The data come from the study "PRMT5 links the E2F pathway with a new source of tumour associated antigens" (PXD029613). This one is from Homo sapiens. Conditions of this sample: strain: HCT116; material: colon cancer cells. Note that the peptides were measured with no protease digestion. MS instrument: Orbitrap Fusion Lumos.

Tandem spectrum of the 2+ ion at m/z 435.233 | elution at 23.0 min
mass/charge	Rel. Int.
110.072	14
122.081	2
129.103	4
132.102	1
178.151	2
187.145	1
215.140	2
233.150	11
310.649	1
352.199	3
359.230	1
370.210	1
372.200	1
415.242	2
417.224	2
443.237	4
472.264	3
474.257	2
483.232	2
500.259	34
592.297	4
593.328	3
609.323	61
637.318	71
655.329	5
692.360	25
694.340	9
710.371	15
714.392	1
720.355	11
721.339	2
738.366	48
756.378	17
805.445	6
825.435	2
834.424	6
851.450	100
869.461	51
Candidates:
* RSQAGHTL	favoured
* QSRQHTI	outside chance
* TRNQHTL	outside chance
Different peptides fit this precursor.
Observed mass: 868.451 Da
Interpreted peaks under the best match: 110.072 = immonium H, 132.102 = y1, 215.140 = y2-H2O, 233.150 = y2, 310.649 = b6-NH3++, 352.199 = y3-H2O, 370.210 = y3, 372.200 = b3, 415.242 = a4, 443.237 = b4, 472.264 = a5, 483.232 = b5-NH3, 500.259 = b5, 609.323 = a6, 637.318 = b6, 710.371 = a7, 720.355 = b7-H2O, 721.339 = b7-NH3, 738.366 = b7, 869.461 = precursor